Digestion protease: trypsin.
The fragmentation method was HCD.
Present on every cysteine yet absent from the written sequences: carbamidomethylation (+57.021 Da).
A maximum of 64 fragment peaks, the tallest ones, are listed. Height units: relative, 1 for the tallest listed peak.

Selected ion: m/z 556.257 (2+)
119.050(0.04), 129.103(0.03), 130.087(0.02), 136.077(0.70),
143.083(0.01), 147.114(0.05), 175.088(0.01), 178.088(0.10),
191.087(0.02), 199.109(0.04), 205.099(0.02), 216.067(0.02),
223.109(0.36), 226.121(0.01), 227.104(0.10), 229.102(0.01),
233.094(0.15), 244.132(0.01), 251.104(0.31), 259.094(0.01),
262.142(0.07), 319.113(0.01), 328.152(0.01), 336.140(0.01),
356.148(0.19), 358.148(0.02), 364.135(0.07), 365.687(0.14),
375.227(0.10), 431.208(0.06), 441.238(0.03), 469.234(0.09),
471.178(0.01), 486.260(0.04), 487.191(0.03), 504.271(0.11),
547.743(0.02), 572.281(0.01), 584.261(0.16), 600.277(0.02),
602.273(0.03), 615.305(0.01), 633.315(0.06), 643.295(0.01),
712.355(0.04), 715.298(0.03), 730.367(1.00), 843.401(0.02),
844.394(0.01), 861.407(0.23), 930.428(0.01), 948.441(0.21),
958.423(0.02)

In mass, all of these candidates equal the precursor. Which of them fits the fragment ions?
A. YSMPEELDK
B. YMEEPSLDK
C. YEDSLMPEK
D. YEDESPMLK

(A)

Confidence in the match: almost certain
What each peak is: 129.103 is y1-H2O | 130.087 is y1-NH3 | 136.077 is immonium Y | 147.114 is y1 | 199.109 is int. PE-CO | 223.109 is a2 | 227.104 is int. PE | 229.102 is int. MP | 233.094 is b2-H2O | 244.132 is y2-H2O | 251.104 is b2 | 259.094 is int. EE | 262.142 is y2 | 356.148 is int. PEE | 358.148 is int. MPE | 364.135 is b3-H2O | 365.687 is y6++ | 375.227 is y3 | 431.208 is y7++ | 469.234 is int. PEEL | 486.260 is y4-H2O | 487.191 is int. MPEE | 504.271 is y4 | 547.743 is prec-NH3++ | 584.261 is int. PEELD | 615.305 is y5-H2O | 633.315 is y5 | 712.355 is y6-H2O | 730.367 is y6 | 843.401 is y7-H2O | 861.407 is y7 | 930.428 is y8-H2O | 948.441 is y8